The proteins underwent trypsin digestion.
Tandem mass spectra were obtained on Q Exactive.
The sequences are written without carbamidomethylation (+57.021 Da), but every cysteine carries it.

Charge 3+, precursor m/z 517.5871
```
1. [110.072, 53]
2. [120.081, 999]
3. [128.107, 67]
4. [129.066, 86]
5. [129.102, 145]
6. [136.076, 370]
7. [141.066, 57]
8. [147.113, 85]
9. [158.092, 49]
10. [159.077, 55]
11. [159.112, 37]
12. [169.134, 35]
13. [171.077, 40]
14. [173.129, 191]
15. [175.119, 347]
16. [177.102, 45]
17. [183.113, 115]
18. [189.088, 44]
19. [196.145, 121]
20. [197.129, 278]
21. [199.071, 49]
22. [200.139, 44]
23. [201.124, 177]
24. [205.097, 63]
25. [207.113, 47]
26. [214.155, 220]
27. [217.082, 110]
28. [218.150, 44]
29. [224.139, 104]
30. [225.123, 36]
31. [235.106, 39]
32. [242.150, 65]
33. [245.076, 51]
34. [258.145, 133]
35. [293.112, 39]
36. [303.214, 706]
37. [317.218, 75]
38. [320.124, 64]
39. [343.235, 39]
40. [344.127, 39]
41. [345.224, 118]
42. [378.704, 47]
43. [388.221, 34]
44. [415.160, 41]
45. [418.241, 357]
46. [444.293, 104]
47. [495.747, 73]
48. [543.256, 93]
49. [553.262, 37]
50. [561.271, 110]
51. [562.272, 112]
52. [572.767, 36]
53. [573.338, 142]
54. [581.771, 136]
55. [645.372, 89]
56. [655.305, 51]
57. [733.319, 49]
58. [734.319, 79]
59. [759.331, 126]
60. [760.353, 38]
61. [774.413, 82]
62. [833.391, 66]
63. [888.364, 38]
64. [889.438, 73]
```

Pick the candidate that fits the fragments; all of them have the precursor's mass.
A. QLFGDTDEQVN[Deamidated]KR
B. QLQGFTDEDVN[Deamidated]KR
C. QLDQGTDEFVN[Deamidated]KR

A

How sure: 99%
Ions assigned:
| m/z | ion |
|---|---|
| 120.081 | imm(F) |
| 158.092 | y1-NH3 |
| 175.119 | y1 |
| 177.102 | int. FG-CO |
| 189.088 | int. DT-CO |
| 199.071 | int. DT-H2O |
| 205.097 | int. FG |
| 214.155 | a2 |
| 217.082 | int. DT |
| 224.139 | b2-H2O |
| 225.123 | b2-NH3 |
| 242.150 | b2 |
| 245.076 | int. DE |
| 303.214 | y2 |
| 320.124 | int. FGD |
| 378.704 | y6-H2O++ |
| 418.241 | y3 |
| 495.747 | y8++ |
| 543.256 | b5-H2O |
| 553.262 | y9++ |
| 561.271 | b5 |
| 572.767 | y10-H2O++ |
| 581.771 | y10++ |
| 645.372 | y5 |
| 655.305 | y11++ |
| 759.331 | b7-H2O |
| 774.413 | y6 |
| 889.438 | y7 |